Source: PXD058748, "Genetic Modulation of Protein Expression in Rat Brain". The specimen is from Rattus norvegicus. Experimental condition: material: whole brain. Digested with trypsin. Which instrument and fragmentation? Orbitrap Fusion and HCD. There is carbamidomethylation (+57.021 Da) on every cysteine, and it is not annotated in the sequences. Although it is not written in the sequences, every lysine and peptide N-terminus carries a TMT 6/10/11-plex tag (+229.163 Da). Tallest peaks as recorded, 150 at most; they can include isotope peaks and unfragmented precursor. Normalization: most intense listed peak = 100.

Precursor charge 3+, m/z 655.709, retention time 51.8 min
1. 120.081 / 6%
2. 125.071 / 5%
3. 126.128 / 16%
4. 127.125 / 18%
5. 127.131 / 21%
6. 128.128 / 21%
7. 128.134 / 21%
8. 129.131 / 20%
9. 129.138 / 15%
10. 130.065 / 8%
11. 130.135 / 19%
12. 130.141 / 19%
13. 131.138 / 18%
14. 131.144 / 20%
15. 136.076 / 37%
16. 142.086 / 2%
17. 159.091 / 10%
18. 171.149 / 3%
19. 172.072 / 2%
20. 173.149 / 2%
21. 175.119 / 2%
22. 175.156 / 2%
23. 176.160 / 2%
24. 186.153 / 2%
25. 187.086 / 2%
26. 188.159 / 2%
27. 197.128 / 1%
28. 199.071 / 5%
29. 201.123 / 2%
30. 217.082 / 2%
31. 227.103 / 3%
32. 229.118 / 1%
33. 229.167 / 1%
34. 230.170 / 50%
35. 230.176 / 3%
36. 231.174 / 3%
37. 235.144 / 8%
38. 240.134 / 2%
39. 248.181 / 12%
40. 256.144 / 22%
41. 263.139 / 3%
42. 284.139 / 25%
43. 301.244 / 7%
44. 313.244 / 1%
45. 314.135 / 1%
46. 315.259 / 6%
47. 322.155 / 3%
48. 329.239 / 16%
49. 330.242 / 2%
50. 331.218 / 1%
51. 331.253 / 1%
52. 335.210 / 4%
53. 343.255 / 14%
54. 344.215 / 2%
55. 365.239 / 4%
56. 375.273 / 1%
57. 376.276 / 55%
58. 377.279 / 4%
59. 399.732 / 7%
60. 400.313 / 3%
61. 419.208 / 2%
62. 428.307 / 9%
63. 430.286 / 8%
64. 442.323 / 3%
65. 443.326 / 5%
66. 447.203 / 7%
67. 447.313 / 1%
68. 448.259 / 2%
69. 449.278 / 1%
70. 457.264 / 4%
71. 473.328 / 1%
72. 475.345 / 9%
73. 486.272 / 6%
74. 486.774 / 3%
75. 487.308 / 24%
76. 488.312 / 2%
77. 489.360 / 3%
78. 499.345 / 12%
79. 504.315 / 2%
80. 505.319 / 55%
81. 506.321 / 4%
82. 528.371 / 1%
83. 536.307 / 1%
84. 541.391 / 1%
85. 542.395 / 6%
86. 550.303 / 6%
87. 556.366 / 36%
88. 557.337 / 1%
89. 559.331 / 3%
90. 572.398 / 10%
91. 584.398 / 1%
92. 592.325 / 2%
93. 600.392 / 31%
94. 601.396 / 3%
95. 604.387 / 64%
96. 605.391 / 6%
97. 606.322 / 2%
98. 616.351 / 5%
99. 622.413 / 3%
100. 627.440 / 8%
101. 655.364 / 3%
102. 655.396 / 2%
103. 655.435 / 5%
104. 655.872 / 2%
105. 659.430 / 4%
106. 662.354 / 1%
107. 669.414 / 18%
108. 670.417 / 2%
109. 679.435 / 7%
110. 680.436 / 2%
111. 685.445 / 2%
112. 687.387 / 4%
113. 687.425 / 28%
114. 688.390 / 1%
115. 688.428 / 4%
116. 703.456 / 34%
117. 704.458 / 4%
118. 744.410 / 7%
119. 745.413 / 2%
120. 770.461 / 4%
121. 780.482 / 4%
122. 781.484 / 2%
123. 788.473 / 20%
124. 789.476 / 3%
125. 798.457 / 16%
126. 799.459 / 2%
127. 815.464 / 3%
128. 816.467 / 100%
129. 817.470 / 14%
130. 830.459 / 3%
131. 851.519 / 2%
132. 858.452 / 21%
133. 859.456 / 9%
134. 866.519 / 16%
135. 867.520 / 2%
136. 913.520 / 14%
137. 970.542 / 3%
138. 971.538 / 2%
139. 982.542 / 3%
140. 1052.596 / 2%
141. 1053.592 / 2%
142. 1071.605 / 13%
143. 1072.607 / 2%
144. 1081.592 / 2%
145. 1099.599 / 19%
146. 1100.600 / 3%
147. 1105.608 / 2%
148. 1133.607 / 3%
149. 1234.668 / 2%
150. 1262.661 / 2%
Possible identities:
  ISGLSEPWYVVEK (99%)
PTMs: only the fixed ones
Chemical formula: C87[13C]8H147N17[15N]2O25
Backbone bonds with an ion: 12 of 12
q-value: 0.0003
Order not fixed by the main ion series: none
Labelled peaks:
y1	376.276
y2	505.319
y3	604.387
y4	703.456
y5	866.519
y6	1052.596
b1	343.255
b2	430.286
b3	487.308
b4	600.392
b5	687.425
b6	816.467
b7	913.520
b8	1099.599
b9	1262.661
y4-18	685.445
b5-18	669.414
b6-18	798.457
b8-18	1081.592
a1	315.259
a4	572.398
a5	659.430
a6	788.473
a8	1071.605
a9	1234.668
internal SE-18	199.071
internal LS	201.123
internal SE	217.082
internal EP	227.103
internal VE	229.118
internal YV-28	235.144
internal PW-28	256.144
internal YV	263.139
internal PW	284.139
internal SEP	314.135
internal PWY	447.203
Imm-Y	136.076
Imm-W	159.091
cleaved tag	230.170
reporter	126.128
reporter	127.125
reporter	127.131
reporter	128.128
reporter	128.134
reporter	129.131
reporter	129.138
reporter	130.135
reporter	130.141
reporter	131.138
reporter	131.144
cleaved tag+i	231.174
y1+i	377.279
b3+i	488.312
y2+i	506.321
b4+i	601.396
y3+i	605.391
b5-18+i	670.417
b5+i	688.428
y4+i	704.458
a6+i	789.476
b6-18+i	799.459
b6+i	817.470
y5+i	867.520
y6+i	1053.592
a8+i	1072.607
b8+i	1100.600